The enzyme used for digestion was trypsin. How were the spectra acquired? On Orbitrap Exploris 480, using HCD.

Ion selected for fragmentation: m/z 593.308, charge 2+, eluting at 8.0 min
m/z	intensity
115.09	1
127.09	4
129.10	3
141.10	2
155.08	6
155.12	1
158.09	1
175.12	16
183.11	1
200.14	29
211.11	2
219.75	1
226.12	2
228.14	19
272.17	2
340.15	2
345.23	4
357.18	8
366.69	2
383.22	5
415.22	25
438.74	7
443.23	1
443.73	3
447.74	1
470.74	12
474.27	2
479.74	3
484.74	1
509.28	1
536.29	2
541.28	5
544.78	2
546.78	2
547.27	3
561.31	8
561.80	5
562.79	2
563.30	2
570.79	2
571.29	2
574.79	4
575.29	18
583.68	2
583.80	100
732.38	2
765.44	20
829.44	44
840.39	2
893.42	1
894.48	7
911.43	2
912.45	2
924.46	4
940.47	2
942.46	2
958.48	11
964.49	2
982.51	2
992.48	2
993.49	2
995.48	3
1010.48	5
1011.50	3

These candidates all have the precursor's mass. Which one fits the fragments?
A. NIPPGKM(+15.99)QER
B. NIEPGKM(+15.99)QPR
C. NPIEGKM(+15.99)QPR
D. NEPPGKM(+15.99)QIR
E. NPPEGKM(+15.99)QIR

Choice B (NIEPGKM(+15.99)QPR). Matches (b and y ions) = 6 for A, 13 for B, 7 for C, 4 for D and 4 for E.

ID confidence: 0.99
Peaks accounted for: 175.12 -> y1, 272.17 -> y2, 547.27 -> y4, 732.38 -> y6, 366.69 -> y6(2+), 829.44 -> y7, 415.22 -> y7(2+), 958.48 -> y8, 479.74 -> y8(2+), 536.29 -> y9(2+), 228.14 -> b2, 357.18 -> b3, 1011.50 -> b9, 158.09 -> y1-NH3, 765.44 -> y7-CH4SO, 383.22 -> y7-CH4SO(2+), 894.48 -> y8-CH4SO, 940.47 -> y8-H2O, 470.74 -> y8-H2O(2+), 211.11 -> b2-NH3, 340.15 -> b3-NH3, 993.49 -> b9-H2O, 200.14 -> a2, 561.31 -> precursor-CH4SO(2+), 127.09 -> internal PG-CO, 155.08 -> internal PG, 226.12 -> internal QP